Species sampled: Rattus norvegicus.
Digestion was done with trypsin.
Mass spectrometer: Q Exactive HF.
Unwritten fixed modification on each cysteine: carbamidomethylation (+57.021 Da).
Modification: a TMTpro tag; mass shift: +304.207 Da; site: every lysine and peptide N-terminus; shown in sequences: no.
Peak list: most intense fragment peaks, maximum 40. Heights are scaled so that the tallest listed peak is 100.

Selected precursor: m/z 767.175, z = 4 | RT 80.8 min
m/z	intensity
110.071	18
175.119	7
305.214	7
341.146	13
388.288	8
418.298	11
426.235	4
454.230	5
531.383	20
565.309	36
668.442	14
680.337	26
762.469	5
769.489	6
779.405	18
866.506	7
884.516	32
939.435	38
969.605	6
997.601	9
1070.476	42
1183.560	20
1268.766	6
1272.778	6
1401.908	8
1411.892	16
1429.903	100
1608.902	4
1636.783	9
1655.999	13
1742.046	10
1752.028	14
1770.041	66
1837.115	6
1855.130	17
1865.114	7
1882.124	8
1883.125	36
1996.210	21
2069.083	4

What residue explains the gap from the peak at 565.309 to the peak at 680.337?
Peak-to-peak difference 115.028; matches aspartate (D), residue mass 115.027.

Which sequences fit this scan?
IIHTDIKPENILMCVDGAYVR
Chance of being right: 99%
Could also be: none

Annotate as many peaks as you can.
[(110.071, "imm H"), (175.119, "y1"), (305.214, "tag ion"), (341.146, "int(PEN)"), (418.298, "b1"), (454.230, "int(PENI)"), (531.383, "b2"), (565.309, "y5"), (668.442, "b3"), (680.337, "y6"), (762.469, "int(TDIK)"), (769.489, "b4"), (779.405, "y7"), (866.506, "b5-H2O"), (884.516, "b5"), (939.435, "y8"), (969.605, "a6"), (997.601, "b6"), (1070.476, "y9"), (1183.560, "y10"), (1401.908, "a7"), (1411.892, "b7-H2O"), (1429.903, "b7"), (1636.783, "y14"), (1655.999, "b9"), (1742.046, "a10"), (1752.028, "b10-H2O"), (1770.041, "b10"), (1855.130, "a11"), (1865.114, "b11-H2O"), (1883.125, "b11"), (1996.210, "b12"), (2069.083, "y15")]

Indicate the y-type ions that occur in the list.
y1, y5, y6, y7, y8, y9, y10, y14 and y15.